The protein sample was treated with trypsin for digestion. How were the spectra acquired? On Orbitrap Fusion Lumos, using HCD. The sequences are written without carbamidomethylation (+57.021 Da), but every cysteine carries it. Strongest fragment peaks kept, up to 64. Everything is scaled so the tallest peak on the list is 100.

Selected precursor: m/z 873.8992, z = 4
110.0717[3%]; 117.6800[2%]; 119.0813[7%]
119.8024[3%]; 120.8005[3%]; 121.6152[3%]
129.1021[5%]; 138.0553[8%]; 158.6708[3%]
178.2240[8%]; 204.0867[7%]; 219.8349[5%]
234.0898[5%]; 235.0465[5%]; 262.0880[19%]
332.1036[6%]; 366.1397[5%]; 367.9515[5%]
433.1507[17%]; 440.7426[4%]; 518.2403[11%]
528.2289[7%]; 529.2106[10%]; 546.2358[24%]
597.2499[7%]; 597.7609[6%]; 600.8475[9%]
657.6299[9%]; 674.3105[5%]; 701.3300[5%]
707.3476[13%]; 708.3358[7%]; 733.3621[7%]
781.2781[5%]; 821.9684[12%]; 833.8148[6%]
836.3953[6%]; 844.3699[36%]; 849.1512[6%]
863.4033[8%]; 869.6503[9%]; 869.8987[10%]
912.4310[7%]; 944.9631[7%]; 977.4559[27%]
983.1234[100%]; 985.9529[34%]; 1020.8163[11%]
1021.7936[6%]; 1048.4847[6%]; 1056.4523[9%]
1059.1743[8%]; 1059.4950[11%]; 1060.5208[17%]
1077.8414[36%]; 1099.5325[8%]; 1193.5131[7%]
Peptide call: TCGNIPDLDHGDVKPSVPPYHHGDSVEFSCR, strong
Intensity explained: 67%; Bonds covered: 10 of 30; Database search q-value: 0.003; Order not fixed by the main ion series: T1-C2, G3-N4, P6-D7, L8-D9, H10-D12, V13-K14, P15-V17, P18-H21, G23-R31
Peak identities:
110.0717[3%] [Imm-H]; 117.6800[2%] [n/a]; 119.0813[7%] [n/a]
119.8024[3%] [n/a]; 120.8005[3%] [n/a]; 121.6152[3%] [n/a]
129.1021[5%] [n/a]; 138.0553[8%] [n/a]; 158.6708[3%] [n/a]
178.2240[8%] [n/a]; 204.0867[7%] [n/a]; 219.8349[5%] [n/a]
234.0898[5%] [a2]; 235.0465[5%] [n/a]; 262.0880[19%] [b2]
332.1036[6%] [internal-CGN]; 366.1397[5%] [n/a]; 367.9515[5%] [n/a]
433.1507[17%] [b4]; 440.7426[4%] [n/a]; 518.2403[11%] [a5]
528.2289[7%] [b5-H2O]; 529.2106[10%] [b5-NH3]; 546.2358[24%] [b5]
597.2499[7%] [y10^2]; 597.7609[6%] [n/a]; 600.8475[9%] [n/a]
657.6299[9%] [y17^3]; 674.3105[5%] [n/a]; 701.3300[5%] [n/a]
707.3476[13%] [n/a]; 708.3358[7%] [n/a]; 733.3621[7%] [y19^3]
781.2781[5%] [n/a]; 821.9684[12%] [n/a]; 833.8148[6%] [n/a]
836.3953[6%] [y22^3]; 844.3699[36%] [y14^2]; 849.1512[6%] [n/a]
863.4033[8%] [n/a]; 869.6503[9%] [parent-NH3^4]; 869.8987[10%] [parent-NH3^4 isotope]
912.4310[7%] [y24^3]; 944.9631[7%] [n/a]; 977.4559[27%] [y17-NH3^2]
983.1234[100%] [y26^3]; 985.9529[34%] [y17^2]; 1020.8163[11%] [y27^3]
1021.7936[6%] [n/a]; 1048.4847[6%] [n/a]; 1056.4523[9%] [y9]
1059.1743[8%] [n/a]; 1059.4950[11%] [n/a]; 1060.5208[17%] [n/a]
1077.8414[36%] [y29^3]; 1099.5325[8%] [y19^2]; 1193.5131[7%] [y10]